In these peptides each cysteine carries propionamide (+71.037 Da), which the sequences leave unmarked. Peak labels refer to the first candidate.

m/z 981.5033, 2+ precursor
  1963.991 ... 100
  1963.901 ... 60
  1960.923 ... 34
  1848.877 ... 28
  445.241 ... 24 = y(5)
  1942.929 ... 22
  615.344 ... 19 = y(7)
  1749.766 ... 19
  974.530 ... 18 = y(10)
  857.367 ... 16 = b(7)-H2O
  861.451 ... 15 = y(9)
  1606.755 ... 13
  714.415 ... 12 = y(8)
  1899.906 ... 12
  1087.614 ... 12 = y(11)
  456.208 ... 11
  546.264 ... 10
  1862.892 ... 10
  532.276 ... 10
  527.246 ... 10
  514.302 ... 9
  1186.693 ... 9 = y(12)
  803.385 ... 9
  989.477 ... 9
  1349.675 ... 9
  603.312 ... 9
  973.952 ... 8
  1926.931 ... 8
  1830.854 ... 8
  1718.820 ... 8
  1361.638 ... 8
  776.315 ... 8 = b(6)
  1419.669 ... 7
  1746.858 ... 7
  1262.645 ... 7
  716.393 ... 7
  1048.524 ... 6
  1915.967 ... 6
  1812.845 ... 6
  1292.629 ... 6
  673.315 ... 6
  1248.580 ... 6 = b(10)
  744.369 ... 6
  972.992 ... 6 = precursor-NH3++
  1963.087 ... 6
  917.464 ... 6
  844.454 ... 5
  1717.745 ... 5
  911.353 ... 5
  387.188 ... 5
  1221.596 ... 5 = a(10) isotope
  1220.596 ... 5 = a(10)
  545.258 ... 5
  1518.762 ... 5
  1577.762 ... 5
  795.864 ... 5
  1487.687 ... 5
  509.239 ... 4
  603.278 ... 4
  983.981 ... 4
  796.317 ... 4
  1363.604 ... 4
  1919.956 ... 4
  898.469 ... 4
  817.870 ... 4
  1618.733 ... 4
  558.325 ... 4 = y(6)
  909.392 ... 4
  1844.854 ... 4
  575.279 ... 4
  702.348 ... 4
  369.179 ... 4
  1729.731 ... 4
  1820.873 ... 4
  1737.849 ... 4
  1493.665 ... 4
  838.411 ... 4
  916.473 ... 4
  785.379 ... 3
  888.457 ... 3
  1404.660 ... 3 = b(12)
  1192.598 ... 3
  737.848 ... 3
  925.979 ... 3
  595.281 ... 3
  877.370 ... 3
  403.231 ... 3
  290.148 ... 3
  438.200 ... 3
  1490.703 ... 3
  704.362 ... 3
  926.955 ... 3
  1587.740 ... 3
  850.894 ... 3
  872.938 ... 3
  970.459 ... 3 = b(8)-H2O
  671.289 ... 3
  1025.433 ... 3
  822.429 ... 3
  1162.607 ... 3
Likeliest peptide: TIEECEVILM(+15.99)VGLPGSGK
Posterior probability: 90%
PTMs: oxidation on M10; Precursor error: +3.6 ppm; Cleavages seen: 8 of 17; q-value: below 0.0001; Source protein: Heterogeneous nuclear ribonucleoprotein U-like protein 2 (HNRNPUL2, Q1KMD3); Location: 448-465

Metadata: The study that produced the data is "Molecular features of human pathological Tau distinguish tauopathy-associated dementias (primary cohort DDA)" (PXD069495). Sample from Homo sapiens. Sample conditions: material: cerebral cortex; clinical group: chronic traumatic encephalopathy; extract: sarkosyl-insoluble fraction. Digestion of the proteins employed trypsin. Note that the instrument was timsTOF Pro.